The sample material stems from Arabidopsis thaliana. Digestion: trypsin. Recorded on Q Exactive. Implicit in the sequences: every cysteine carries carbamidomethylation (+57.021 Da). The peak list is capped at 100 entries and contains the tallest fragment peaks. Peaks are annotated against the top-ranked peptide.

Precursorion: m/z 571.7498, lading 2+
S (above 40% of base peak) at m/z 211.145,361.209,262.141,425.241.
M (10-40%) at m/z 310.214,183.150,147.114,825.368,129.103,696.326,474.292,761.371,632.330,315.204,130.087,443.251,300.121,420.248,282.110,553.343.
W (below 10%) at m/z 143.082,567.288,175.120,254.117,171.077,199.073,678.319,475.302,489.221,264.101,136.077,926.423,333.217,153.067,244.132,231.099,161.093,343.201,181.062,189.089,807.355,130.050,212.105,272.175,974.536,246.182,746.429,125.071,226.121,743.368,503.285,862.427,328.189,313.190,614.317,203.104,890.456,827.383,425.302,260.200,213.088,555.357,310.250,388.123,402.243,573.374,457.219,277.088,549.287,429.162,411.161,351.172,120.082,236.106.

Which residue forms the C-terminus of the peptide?
Lysine, written K.

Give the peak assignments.
147.114 -> y1 +K, 246.182 -> y2 +V, 333.217 -> y3 +S, 420.248 -> y4 +S, 567.288 -> y5 +M[Oxidation], 696.326 -> y6 +E, 825.368 -> y7 +E, 926.423 -> y8 +T, 130.050 -> b1 +[Acetyl]-S, 129.103 -> y1-H2O, 130.087 -> y1-NH3, 315.204 -> y3-H2O, 402.243 -> y4-H2O, 503.285 -> y5-CH4SO, 632.330 -> y6-CH4SO, 678.319 -> y6-H2O, 761.371 -> y7-CH4SO, 807.355 -> y7-H2O, 199.073 -> b2-H2O, 300.121 -> b3-H2O, 429.162 -> b4-H2O, 189.089 -> a2

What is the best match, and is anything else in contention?
  [Acetyl]-SSTEEM[Oxidation]SSVK [0.99]

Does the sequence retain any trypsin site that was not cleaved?
None.

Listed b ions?
b1.

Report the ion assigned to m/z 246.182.
The signal at m/z 246.182 is annotated y2: the last 2 residues (VK), charge 1+.